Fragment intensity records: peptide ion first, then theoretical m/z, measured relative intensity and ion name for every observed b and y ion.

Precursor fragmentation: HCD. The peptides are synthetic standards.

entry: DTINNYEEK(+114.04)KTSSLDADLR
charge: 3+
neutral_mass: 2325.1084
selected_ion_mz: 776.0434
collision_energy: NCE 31
mz: [175.119, 217.082, 288.203, 330.166, 403.230, 444.209, 474.267, 553.296, 558.252, 589.294, 674.365, 702.378, 721.315, 738.886, 789.410, 803.408, 876.442, 884.939, 941.961, 977.490, 998.982, 1019.964, 1055.524, 1105.585, 1347.723]
y: [90, 350, 999, 70, 50, 40, 220, 90, 40, 240, 180, 160, 50, 150, 260, 340, 370, 410, 490, 480, 929, 40, 240, 170, 40]
label: ["y1", "b2", "y2", "b3", "y3", "b4", "y4", "y10++", "b5", "y5", "y11++", "y6", "b6", "y12++", "y7", "y13++", "y8", "y14++", "y15++", "y9", "y16++", "b17++", "y17++", "y10", "y11"]

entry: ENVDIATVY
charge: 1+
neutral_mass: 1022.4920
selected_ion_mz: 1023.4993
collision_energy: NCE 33
mz: [182.081, 244.093, 281.150, 343.161, 382.197, 458.188, 571.272, 642.309, 743.357, 842.425]
y: [37, 679, 86, 444, 12, 999, 444, 210, 148, 37]
label: ["y1", "b2", "y2", "b3", "y3", "b4", "b5", "b6", "b7", "b8"]

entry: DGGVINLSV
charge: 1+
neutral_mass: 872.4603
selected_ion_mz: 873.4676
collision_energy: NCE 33
mz: [173.056, 205.118, 230.077, 318.202, 329.146, 432.245, 442.230, 556.273, 669.357, 756.389]
y: [40, 70, 759, 30, 999, 20, 180, 130, 190, 10]
label: ["b2", "y2", "b3", "y3", "b4", "y4", "b5", "b6", "b7", "b8"]

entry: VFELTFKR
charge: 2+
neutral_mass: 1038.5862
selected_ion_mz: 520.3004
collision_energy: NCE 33
mz: [175.119, 247.144, 276.169, 303.214, 332.711, 376.187, 397.232, 450.282, 470.766, 489.271, 551.330, 664.414, 793.457, 940.525]
y: [170, 320, 30, 30, 50, 130, 70, 110, 340, 10, 380, 529, 999, 320]
label: ["y1", "b2", "y4++", "y2", "y5++", "b3", "y6++", "y3", "y7++", "b4", "y4", "y5", "y6", "y7"]

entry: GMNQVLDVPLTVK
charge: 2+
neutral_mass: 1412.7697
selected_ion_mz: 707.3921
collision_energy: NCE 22
mz: [147.113, 189.069, 246.181, 303.112, 347.229, 431.171, 460.313, 530.239, 556.340, 557.366, 613.361, 643.323, 656.434, 758.350, 771.461, 857.419, 884.545, 983.614, 1067.555, 1111.672, 1225.715, 1267.672]
y: [90, 50, 50, 60, 80, 150, 20, 350, 30, 420, 170, 120, 150, 50, 400, 160, 999, 310, 20, 70, 20, 40]
label: ["y1", "b2", "y2", "b3", "y3", "b4", "y4", "b5", "y10++", "y5", "y11++", "b6", "y6", "b7", "y7", "b8", "y8", "y9", "b10", "y10", "y11", "b12"]

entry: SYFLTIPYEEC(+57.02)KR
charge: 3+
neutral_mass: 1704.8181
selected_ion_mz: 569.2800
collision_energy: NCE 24
mz: [175.119, 251.103, 398.171, 491.227, 511.255, 547.769, 592.287, 598.292, 654.834, 721.330, 728.369, 809.900, 884.393, 981.446, 1094.530, 1195.578]
y: [10, 430, 180, 719, 20, 190, 10, 460, 480, 20, 999, 10, 20, 480, 20, 30]
label: ["y1", "b2", "b3", "y7++", "b4", "y8++", "y4", "y9++", "y10++", "y5", "y11++", "y12++", "y6", "y7", "y8", "y9"]

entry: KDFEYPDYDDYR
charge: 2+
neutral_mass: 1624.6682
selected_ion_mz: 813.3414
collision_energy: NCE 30
mz: [175.119, 244.129, 338.182, 391.198, 453.209, 472.193, 520.240, 568.236, 683.304, 731.299, 780.356, 846.326, 895.383, 943.379, 1058.447, 1106.443, 1173.474, 1235.485, 1288.500, 1382.554, 1497.580]
y: [60, 160, 779, 90, 110, 20, 100, 20, 250, 240, 10, 60, 60, 999, 10, 370, 30, 130, 150, 180, 170]
label: ["y1", "b2", "y2", "b3", "y3", "y7++", "b4", "y4", "b5", "y5", "b6", "y6", "b7", "y7", "b8", "y8", "b9", "y9", "b10", "y10", "y11"]

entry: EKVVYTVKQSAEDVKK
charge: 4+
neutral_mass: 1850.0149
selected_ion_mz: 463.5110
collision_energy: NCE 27
mz: [147.113, 187.642, 245.155, 258.145, 275.208, 309.676, 345.195, 357.213, 374.276, 411.566, 452.740, 456.282, 465.921, 489.303, 498.944, 516.788, 531.966, 566.322, 568.977, 581.827, 616.846, 617.346, 618.346, 619.345, 689.383, 698.378, 739.380, 747.912]
y: [300, 999, 400, 100, 300, 200, 100, 200, 400, 100, 100, 200, 300, 899, 200, 599, 300, 500, 200, 200, 799, 599, 799, 300, 200, 899, 100, 100]
label: ["y1", "y3++", "y4++", "b2", "y2", "y5++", "y6++", "b3", "y3", "y11+++", "y8++", "b4", "y12+++", "y4", "y13+++", "y9++", "y14+++", "y10++", "b15+++", "b10++", "y11++", "b11++", "y5", "b5", "y6", "y12++", "b13++", "y13++"]

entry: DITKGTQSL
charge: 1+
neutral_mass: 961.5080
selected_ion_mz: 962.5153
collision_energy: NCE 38
mz: [132.102, 219.134, 229.118, 330.166, 347.193, 458.261, 515.282, 616.330, 633.357, 734.404, 744.389]
y: [85, 51, 999, 406, 68, 51, 440, 237, 508, 152, 51]
label: ["y1", "y2", "b2", "b3", "y3", "b4", "b5", "b6", "y6", "y7", "b7"]

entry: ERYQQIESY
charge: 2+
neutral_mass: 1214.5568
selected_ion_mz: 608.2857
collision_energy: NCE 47
mz: [182.081, 286.151, 449.214, 577.273, 705.331]
y: [999, 330, 180, 519, 500]
label: ["y1", "b2", "b3", "b4", "b5"]